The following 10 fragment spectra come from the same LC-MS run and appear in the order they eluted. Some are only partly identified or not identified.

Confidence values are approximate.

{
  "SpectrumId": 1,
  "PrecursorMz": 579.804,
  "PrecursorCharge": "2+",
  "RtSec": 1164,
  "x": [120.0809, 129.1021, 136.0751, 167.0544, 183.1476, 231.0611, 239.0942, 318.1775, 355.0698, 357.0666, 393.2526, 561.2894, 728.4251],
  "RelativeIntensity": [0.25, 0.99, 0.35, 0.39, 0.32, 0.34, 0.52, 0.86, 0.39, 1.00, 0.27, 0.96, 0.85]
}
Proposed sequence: DDVTPITVKGN (medium)
Precursor neutral mass: 1157.593 Da
What each peak is: 231.06 b2+, 318.18 y3+, 728.43 y7+

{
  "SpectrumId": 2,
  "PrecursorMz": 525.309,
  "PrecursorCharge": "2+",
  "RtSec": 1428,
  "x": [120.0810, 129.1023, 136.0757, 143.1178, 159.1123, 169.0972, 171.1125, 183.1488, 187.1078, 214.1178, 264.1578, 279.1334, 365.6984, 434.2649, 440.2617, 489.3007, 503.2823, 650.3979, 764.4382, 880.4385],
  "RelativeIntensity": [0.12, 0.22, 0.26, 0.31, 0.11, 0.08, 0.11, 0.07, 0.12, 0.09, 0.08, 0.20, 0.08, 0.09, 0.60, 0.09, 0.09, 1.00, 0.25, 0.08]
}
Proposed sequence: VSVNPLPAPR (fairly high)
Backbone bonds with an ion: 4 of 9 | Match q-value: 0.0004 | Precursor neutral mass: 1048.603 Da
What each peak is: 159.11 a2+, 169.10 b2-H2O+, 187.11 b2+, 214.12 internal VN, 440.26 y4+, 650.40 y6+, 764.44 y7+

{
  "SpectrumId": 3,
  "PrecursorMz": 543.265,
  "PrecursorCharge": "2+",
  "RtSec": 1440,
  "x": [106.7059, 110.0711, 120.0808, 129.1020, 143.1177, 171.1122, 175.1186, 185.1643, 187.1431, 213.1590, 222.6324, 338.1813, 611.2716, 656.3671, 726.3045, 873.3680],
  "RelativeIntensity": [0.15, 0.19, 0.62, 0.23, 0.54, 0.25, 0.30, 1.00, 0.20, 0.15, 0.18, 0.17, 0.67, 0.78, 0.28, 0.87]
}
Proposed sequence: IVFDSGEYR (high)
Backbone bonds with an ion: 5 of 8 | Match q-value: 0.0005 | Precursor neutral mass: 1084.515 Da
What each peak is: 120.08 imm(F), 175.12 y1+, 185.16 a2+, 213.16 b2+, 338.18 y2+, 611.27 y5+, 726.30 y6+, 873.37 y7+

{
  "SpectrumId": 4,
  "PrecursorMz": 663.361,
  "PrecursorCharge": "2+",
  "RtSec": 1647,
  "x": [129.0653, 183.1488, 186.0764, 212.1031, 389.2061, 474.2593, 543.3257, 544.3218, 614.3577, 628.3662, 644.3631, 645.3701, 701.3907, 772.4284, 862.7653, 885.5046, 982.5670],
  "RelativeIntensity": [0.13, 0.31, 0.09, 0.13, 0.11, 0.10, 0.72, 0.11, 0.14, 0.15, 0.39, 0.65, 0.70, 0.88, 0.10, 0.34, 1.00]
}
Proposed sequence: GATNPLASAPGTIR (high)
Backbone bonds with an ion: 7 of 13 | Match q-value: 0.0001 | Precursor neutral mass: 1324.707 Da
What each peak is: 129.07 b2+, 212.10 b3-H2O+, 543.33 y5+, 614.36 y6+, 701.39 y7+, 772.43 y8+, 885.50 y9+, 982.57 y10+

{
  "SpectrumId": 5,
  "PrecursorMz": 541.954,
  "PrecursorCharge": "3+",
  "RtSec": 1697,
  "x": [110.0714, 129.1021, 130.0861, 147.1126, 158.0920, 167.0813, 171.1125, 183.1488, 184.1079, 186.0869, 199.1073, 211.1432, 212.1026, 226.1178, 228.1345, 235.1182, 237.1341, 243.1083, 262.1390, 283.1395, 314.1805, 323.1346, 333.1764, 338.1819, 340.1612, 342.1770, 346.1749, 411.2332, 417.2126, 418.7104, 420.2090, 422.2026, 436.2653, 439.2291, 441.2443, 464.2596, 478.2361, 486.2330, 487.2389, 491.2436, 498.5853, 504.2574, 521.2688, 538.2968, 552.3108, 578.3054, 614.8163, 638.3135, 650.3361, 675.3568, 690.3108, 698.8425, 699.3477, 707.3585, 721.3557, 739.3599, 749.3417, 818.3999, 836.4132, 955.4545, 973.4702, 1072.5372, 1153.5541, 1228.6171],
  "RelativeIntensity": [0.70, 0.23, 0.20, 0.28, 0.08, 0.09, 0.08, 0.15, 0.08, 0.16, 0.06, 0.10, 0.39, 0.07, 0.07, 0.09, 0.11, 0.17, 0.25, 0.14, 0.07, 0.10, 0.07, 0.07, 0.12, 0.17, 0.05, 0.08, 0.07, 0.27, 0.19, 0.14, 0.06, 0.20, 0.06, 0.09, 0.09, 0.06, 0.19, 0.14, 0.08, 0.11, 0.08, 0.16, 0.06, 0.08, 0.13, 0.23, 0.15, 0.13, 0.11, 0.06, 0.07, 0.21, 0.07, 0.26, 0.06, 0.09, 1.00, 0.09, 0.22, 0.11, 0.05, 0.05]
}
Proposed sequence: LPNAGVVHPTFASADK (high)
Backbone bonds with an ion: 14 of 15 | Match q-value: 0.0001 | Precursor neutral mass: 1622.840 Da
What each peak is: 110.07 imm(H), 129.10 y1-H2O+, 130.09 y1-NH3+, 147.11 y1+, 158.09 internal NA-CO, 171.11 internal PT-CO, 183.15 a2+, 184.11 internal PN-CO, 186.09 internal NA, 199.11 internal PT, 211.14 b2+, 212.10 internal PN, 228.13 internal AGV, 235.12 internal HP, 237.13 internal VH, 243.11 internal NAG, 262.14 y2+, 283.14 internal PNA, 333.18 y3+, 340.16 internal PNAG, 342.18 internal NAGV, 346.17 internal PTF, 417.21 internal PTFA, 418.71 y8++, 420.21 y4+, 439.23 internal PNAGV, 478.24 y9-H2O++, 487.24 y9++, 491.24 y5+, 504.26 y15+++, 538.30 internal PNAGVV, 552.31 b6+, 614.82 y12++, 638.31 y6+, 650.34 y13++, 698.84 y14-NH3++, 699.35 y14-NH3++ iso1, 707.36 y14++, 721.36 y7-H2O+, 739.36 y7+, 818.40 y8-H2O+, 836.41 y8+, 955.45 y9-H2O+, 973.47 y9+, 1072.54 y10+, 1228.62 y12+

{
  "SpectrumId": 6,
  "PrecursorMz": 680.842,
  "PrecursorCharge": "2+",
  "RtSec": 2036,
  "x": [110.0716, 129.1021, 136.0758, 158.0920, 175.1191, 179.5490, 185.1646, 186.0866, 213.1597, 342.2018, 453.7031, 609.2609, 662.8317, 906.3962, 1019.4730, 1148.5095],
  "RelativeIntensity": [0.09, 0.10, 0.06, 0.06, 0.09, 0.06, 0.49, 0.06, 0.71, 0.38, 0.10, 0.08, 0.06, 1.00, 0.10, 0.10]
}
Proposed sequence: LVEIPAESSMER (fairly high)
Backbone bonds with an ion: 5 of 11 | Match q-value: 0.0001 | Precursor neutral mass: 1359.669 Da
What each peak is: 158.09 y1-NH3+, 175.12 y1+, 185.16 a2+, 213.16 b2+, 342.20 b3+, 453.70 y8++, 609.26 y5+, 906.40 y8+, 1019.47 y9+, 1148.51 y10+

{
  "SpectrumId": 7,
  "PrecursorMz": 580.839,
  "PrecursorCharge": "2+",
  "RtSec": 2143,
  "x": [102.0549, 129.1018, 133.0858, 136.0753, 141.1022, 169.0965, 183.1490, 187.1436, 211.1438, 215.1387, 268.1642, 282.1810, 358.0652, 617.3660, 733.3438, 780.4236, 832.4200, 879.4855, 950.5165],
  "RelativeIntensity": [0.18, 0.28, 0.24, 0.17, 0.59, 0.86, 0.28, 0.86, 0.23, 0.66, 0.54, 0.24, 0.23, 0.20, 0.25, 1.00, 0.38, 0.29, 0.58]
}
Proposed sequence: LPAVYANALTK (fairly high)
Backbone bonds with an ion: 4 of 10 | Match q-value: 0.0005 | Precursor neutral mass: 1159.663 Da
What each peak is: 129.10 y1-H2O+, 136.08 imm(Y), 183.15 a2+, 211.14 b2+, 268.16 internal PAV, 282.18 b3+, 617.37 y6+, 780.42 y7+, 879.49 y8+, 950.52 y9+

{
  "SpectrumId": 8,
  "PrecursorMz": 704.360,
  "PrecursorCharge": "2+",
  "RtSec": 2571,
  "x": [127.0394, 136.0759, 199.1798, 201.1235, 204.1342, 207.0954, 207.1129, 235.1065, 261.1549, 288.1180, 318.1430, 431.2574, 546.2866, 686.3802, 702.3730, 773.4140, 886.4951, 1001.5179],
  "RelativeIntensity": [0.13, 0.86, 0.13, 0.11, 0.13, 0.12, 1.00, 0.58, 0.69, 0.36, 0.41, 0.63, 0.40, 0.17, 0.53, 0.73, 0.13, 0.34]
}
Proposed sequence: AYTADLAGVDGIGGK (high)
Backbone bonds with an ion: 9 of 14 | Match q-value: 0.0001 | Precursor neutral mass: 1406.705 Da
What each peak is: 136.08 imm(Y), 204.13 y2+, 207.11 a2+, 235.11 b2+, 261.15 y3+, 288.12 internal TAD, 318.14 b3-H2O+, 431.26 y5+, 546.29 y6+, 702.37 y8+, 773.41 y9+, 886.50 y10+, 1001.52 y11+

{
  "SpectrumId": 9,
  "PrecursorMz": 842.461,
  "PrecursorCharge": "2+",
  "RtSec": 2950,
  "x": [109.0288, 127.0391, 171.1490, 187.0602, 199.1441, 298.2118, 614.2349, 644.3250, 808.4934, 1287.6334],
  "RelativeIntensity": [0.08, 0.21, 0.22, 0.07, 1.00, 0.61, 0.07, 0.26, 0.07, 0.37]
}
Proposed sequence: VVVVPGTENDVVETVK (low)
Precursor neutral mass: 1682.907 Da
What each peak is: 171.15 a2+, 199.14 b2+, 298.21 b3+, 644.33 y12++, 1287.63 y12+

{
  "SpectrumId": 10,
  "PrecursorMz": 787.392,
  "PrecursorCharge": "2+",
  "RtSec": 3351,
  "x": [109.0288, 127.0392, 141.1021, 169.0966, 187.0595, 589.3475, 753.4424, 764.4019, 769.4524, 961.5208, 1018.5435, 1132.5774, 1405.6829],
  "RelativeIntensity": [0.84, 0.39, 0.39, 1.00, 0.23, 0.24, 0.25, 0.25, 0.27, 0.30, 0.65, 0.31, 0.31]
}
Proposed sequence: APASDNGPFQVMALR (fairly high)
Backbone bonds with an ion: 5 of 14 | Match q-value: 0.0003 | Precursor neutral mass: 1572.769 Da
What each peak is: 141.10 a2+, 169.10 b2+, 589.35 y5+, 961.52 y8+, 1018.54 y9+, 1132.58 y10+, 1405.68 y13+

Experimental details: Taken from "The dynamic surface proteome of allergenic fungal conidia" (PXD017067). The sample was digested using trypsin. Run on Q Exactive.